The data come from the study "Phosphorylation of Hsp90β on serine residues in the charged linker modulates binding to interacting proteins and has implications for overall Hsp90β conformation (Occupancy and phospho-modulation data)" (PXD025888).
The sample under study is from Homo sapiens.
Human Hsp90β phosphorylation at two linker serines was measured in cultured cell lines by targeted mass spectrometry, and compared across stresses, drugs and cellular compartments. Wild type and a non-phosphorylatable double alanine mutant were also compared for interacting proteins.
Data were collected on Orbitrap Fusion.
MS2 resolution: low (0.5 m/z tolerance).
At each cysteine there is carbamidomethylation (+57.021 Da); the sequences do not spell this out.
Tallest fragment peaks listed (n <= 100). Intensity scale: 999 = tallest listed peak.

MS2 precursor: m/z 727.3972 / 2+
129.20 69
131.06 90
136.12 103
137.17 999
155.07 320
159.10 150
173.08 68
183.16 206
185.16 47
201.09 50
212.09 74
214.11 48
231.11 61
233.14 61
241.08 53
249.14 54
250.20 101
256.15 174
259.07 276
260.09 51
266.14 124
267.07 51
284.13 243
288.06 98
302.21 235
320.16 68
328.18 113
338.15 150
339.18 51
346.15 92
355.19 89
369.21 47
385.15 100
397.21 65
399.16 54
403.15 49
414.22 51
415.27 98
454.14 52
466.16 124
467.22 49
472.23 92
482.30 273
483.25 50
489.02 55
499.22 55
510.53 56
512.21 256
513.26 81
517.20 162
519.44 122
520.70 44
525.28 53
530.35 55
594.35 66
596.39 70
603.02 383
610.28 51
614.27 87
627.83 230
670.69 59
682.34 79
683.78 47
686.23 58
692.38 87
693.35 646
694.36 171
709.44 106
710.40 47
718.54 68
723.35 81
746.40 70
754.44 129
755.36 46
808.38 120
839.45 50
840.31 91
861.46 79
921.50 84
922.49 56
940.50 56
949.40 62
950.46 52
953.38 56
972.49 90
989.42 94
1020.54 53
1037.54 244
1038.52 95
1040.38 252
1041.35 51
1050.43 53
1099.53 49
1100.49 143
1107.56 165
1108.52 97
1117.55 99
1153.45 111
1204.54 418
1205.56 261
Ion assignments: 155.07: y1, 256.15: y2, 385.15: y3, 482.30: y4, 596.39: y5, 693.35: y6, 808.38: y7, 921.50: y8, 1050.43: y9, 1107.56: y10, 1204.54: y11, 603.02: y11++, 250.20: b2, 972.49: b9, 137.17: y1-H2O, 233.14: b2-NH3, 483.25: y4 iso1, 694.36: y6 iso1, 922.49: y8 iso1, 1108.52: y10 iso1, 1205.56: y11 iso1
Putative IDs:
- LK[Label:13C(6)15N(2)]PGEIDPNPETK[Label:13C(6)15N(2)] [99%]
Molecular formula: C51[13C]12H104N12[15N]4O22
Calculated mass: 1452.7795 Da
Mass error: +0.2 ppm
Share of listed intensity explained: 39%
Protein: Cell division cycle 5-like protein (CDC5L, Q99459)
Protein positions: 123-135
Protein's organism: Homo sapiens
Order not shown by the fragments: L1-K2